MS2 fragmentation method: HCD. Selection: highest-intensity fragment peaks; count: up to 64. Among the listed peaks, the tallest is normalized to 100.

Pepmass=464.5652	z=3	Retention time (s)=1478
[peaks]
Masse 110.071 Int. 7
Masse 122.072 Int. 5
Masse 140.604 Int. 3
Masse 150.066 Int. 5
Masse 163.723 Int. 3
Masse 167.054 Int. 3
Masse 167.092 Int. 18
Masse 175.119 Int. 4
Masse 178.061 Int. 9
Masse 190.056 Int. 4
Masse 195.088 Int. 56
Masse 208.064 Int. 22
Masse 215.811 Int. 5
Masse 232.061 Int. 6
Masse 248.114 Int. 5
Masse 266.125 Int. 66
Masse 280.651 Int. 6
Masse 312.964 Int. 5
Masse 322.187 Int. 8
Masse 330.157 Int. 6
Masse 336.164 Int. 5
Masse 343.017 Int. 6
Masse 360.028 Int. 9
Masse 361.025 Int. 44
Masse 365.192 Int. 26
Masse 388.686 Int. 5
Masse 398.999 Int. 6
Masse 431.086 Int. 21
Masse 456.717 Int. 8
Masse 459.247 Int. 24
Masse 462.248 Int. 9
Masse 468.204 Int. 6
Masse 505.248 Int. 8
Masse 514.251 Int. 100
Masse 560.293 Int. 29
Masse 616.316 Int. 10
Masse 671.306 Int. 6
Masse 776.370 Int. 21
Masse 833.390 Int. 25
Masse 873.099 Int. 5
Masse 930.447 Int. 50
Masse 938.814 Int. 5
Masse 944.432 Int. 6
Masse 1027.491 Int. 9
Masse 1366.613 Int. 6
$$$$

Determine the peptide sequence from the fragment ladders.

Precursor neutral mass is 1390.674 Da (m/z 464.5652, charge state 3+).

Starting from water plus a proton (19.018), the y series reads from the C-terminus:
y1 175.119: +156.101 = R
y2 322.187: +147.068 = F
y3 459.247: +137.060 = H
y4 560.293: +101.046 = T
y6 776.370: +216.077 = tentatively D + T, or E + S, order unknown
y7 833.390: +57.020 = G
y8 930.447: +97.057 = P
y9 1027.491: +97.044 = P
From the final y ion to the whole peptide (MH+): 364.19 = unidentified residues

From the N-terminus, the b series, with one proton (1.007) as its origin:
b2 195.088: +194.081 = tentatively G + H, order unknown
b3 266.125: +71.037 = A
b4 365.192: +99.067 = V
b5 462.248: +97.056 = P
b7 616.316: +154.068 = tentatively G + P, order unknown

The steps fix <194.081>AVPPG<216.077>THFR, where a mass stands for residues that they leave open.

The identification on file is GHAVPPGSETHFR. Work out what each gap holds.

GH weighs 194.080, for the gap of 194.081.
SE weighs 216.075, for the gap of 216.077.
Its calculated mass is 1390.674 Da, and the precursor gives 1390.674.

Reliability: confident
Assignments: H immonium at 110.071, a2+ at 167.092, y1+ at 175.119, b2+ at 195.088, b3-H2O+ at 248.114, b3+ at 266.125, y4++ at 280.651, y2+ at 322.187, y5-H2O++ at 336.164, b4+ at 365.192, y6++ at 388.686, y8-H2O++ at 456.717, y3+ at 459.247, b5+ at 462.248, y9-H2O++ at 505.248, y9++ at 514.251, y4+ at 560.293, b7+ at 616.316, y6+ at 776.370, y7+ at 833.390, y8+ at 930.447, y9+ at 1027.491